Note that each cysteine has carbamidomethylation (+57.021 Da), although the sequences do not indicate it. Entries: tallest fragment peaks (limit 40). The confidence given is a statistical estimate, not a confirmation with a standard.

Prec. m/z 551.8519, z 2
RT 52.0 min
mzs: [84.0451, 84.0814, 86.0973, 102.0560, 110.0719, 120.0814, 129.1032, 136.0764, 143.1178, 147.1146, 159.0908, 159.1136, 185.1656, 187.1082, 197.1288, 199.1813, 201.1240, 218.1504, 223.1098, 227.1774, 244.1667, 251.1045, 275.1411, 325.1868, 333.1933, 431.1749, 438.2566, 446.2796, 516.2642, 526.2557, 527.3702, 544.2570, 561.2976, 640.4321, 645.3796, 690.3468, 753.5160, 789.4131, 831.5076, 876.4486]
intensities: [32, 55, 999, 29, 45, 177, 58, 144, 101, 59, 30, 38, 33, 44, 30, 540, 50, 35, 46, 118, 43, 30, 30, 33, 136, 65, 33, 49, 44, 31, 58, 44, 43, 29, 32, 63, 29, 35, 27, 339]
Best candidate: YSVLLPLVAK (99%)
Calculated monoisotopic mass: 1101.6798 Da; Mass error: +8.6 ppm; Backbone bonds with an ion: 5 of 9; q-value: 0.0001; Protein: Peroxisomal coenzyme A diphosphatase NUDT7 (NUDT7, P0C024); Organism: Homo sapiens; Order not shown by the fragments: Y1-S2, L5-V8
Annotated peaks:
y1+	147.11
y2+	218.15
y6+	640.43
y7+	753.52
b2+	251.10
y1-H2O+	129.10
y2-NH3+	201.12
a2+	223.11
immonium K-NH3	84.08
immonium L/I	86.10
immonium Y	136.08
Likely interfering peptide: LISVEDLWK (2+, m/z 551.82): b2+ 227.18, y2+ 333.19, y3+ 446.28, y5+ 690.35, y6+ 789.41, y7+ 876.45

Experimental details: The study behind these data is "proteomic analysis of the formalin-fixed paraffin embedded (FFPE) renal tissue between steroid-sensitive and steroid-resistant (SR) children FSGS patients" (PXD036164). The sample was sourced from Homo sapiens. Proteins were digested with trypsin. Precursors were fragmented using HCD; instrument: Q Exactive HF.